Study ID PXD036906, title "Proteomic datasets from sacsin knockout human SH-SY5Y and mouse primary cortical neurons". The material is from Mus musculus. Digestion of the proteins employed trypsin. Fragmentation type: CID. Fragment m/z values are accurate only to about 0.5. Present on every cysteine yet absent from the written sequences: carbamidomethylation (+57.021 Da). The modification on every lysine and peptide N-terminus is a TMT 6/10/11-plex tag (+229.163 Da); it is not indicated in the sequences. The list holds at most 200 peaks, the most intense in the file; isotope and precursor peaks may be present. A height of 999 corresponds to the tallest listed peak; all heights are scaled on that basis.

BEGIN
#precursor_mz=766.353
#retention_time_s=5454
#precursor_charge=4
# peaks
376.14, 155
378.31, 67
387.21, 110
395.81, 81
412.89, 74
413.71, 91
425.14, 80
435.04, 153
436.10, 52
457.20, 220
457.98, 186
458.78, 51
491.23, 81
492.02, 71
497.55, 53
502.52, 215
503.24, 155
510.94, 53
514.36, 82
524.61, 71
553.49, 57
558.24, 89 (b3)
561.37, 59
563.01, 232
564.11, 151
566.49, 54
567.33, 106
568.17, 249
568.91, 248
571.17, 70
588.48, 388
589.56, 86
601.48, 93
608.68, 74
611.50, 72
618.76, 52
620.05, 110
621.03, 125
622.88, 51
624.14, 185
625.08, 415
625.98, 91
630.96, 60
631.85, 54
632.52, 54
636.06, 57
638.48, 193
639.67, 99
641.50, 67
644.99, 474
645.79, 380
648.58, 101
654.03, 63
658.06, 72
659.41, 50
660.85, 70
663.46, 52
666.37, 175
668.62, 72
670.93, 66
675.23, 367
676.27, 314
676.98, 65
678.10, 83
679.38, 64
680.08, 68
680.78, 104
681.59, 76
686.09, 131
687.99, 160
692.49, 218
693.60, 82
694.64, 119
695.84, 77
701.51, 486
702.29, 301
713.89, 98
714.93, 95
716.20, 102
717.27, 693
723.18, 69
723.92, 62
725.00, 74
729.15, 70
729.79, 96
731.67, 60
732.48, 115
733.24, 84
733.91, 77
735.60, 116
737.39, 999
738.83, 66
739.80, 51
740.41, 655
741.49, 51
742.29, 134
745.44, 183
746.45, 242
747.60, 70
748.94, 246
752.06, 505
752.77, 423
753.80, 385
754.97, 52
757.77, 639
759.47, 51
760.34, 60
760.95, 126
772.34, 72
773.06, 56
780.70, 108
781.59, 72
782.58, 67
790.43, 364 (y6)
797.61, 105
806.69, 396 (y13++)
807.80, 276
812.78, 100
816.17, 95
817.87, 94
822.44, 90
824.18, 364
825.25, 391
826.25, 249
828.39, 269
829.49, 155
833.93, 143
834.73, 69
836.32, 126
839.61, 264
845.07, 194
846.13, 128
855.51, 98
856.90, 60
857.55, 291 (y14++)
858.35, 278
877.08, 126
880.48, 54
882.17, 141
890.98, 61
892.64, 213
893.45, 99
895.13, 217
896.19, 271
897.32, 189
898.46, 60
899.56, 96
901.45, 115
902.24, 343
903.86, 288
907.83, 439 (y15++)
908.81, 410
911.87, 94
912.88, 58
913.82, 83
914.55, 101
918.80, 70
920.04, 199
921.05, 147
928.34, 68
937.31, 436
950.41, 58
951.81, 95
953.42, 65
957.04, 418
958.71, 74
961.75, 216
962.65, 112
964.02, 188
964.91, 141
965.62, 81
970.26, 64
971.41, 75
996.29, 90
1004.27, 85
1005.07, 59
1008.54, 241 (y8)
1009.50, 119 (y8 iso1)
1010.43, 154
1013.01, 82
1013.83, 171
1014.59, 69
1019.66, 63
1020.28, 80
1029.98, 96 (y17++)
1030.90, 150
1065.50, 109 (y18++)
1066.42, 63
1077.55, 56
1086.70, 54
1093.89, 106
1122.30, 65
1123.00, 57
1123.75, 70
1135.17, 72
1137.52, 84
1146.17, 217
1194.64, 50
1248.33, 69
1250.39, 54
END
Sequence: EAQNTCAMLTTFNEVDMSNIQEMR (highly likely, 90%)
Modified residues: only the fixed ones
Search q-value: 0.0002
Protein's organism: Mus musculus
Measured neutral mass: 3061.383 Da